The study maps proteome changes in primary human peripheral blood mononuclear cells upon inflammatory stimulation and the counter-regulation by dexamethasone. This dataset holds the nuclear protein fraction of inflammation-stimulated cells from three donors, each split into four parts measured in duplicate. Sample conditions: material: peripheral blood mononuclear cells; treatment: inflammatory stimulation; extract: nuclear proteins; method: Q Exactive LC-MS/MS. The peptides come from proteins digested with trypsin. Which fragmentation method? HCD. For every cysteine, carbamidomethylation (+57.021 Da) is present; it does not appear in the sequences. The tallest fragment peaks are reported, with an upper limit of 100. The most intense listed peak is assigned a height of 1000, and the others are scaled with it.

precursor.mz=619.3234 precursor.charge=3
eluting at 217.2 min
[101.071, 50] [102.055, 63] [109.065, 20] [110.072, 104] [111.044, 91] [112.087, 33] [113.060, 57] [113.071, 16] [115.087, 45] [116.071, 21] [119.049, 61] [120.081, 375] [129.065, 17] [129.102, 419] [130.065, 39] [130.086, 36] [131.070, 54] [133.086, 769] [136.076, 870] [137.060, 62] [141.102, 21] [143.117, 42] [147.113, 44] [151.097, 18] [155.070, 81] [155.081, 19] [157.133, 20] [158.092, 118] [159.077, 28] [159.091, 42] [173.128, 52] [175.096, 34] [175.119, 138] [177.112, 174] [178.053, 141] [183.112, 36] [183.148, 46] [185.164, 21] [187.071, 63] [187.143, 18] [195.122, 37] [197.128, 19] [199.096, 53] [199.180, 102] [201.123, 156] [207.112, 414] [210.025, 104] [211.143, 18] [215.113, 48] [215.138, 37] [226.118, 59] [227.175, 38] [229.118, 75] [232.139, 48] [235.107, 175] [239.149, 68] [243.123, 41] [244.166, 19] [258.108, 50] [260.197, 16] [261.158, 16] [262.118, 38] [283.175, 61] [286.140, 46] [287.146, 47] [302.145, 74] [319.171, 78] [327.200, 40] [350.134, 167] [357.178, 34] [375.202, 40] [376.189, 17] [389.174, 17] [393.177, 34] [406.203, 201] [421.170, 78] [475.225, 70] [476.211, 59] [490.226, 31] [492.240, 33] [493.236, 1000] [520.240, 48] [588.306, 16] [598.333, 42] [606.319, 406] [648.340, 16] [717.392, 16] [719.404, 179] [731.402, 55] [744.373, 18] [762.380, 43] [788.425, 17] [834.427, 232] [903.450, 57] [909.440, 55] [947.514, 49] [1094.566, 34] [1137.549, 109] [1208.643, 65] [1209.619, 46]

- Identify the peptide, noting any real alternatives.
  YADAVKNFLDLISSSGR (confidence 99%)

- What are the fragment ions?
  175.119 y1; 232.139 y2; 319.171 y3; 406.203 y4; 493.236 y5; 606.319 y6; 719.404 y7; 834.427 y8; 947.514 y9; 235.107 b2; 350.134 b3; 421.170 b4; 520.240 b5; 648.340 b6; 762.380 b7; 909.440 b8; 1137.549 b10; 158.092 y1-NH3; 215.113 y2-NH3; 302.145 y3-NH3; 389.174 y4-NH3; 475.225 y5-H2O; 476.211 y5-NH3; 588.306 y6-H2O; 744.373 b7-H2O; 207.112 a2; 393.177 a4; 492.240 a5; 159.077 int(AD-CO); 173.128 int(IS-CO); 183.112 int(IS-H2O); 187.071 int(AD); 199.180 int(LI-CO); 201.123 int(IS); 227.175 int(LI); 229.118 int(LD); 258.108 int(ADA); 261.158 int(FL); 262.118 int(NF); 286.140 int(DAV); 357.178 int(ADAV); 375.202 int(NFL); 490.226 int(NFLD); 112.087 immonium R-NH3; 120.081 immonium F; 136.076 immonium Y